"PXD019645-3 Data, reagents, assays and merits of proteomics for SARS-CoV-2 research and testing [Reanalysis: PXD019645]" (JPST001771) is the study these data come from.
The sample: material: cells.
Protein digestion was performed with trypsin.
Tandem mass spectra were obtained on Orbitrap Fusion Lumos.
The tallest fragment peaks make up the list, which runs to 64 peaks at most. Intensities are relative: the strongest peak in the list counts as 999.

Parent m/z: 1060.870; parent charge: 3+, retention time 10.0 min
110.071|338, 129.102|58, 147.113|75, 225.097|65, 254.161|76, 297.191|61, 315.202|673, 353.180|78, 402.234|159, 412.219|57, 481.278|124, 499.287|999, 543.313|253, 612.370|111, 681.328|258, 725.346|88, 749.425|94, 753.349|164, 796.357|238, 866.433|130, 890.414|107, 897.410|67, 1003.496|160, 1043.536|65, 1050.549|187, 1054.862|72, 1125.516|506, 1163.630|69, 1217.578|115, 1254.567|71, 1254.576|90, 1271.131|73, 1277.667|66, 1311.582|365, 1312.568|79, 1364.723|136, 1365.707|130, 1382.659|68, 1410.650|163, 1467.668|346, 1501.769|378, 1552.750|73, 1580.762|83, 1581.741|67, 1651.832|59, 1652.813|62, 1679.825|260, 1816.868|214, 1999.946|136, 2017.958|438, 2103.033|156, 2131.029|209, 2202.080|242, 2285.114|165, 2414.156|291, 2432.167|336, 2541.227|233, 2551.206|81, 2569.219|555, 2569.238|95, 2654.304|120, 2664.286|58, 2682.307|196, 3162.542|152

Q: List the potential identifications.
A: RPTPNDDTLDEGVGLVHSNIATEHIPSPAK, probability 0.99

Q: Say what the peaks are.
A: 110.071 is immonium H; 129.102 is y1-18; 147.113 is y1; 225.097 is int HS; 254.161 is b2; 297.191 is y3-18; 315.202 is y3; 353.180 is int PSPA; 402.234 is y4; 481.278 is y5-18; 499.287 is y5; 612.370 is y6; 681.328 is b6; 749.425 is y7; 796.357 is b7; 897.410 is b8; 1050.549 is y10; 1054.862 is precursor-18^3; 1125.516 is b10; 1163.630 is y11; 1254.567 is b11; 1277.667 is y12; 1311.582 is b12; 1364.723 is y13; 1382.659 is a13; 1410.650 is b13; 1467.668 is b14; 1501.769 is y14; 1552.750 is a15; 1580.762 is b15; 1651.832 is a16; 1679.825 is b16; 1816.868 is b17; 1999.946 is b19-18; 2017.958 is b19; 2103.033 is a20; 2131.029 is b20; 2202.080 is b21; 2285.114 is b22-18; 2414.156 is b23-18; 2432.167 is b23; 2541.227 is a24; 2551.206 is b24-18; 2569.219 is b24; 2654.304 is a25; 2664.286 is b25-18; 2682.307 is b25

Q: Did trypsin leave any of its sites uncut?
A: Missed cleavages: none.

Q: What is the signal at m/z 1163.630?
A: The peak at m/z 1163.630 belongs to y11, i.e. the last 11 residues (IATEHIPSPAK), charge 1+.

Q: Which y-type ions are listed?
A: y1, y3, y4, y5, y6, y7, y10, y11, y12, y13 and y14.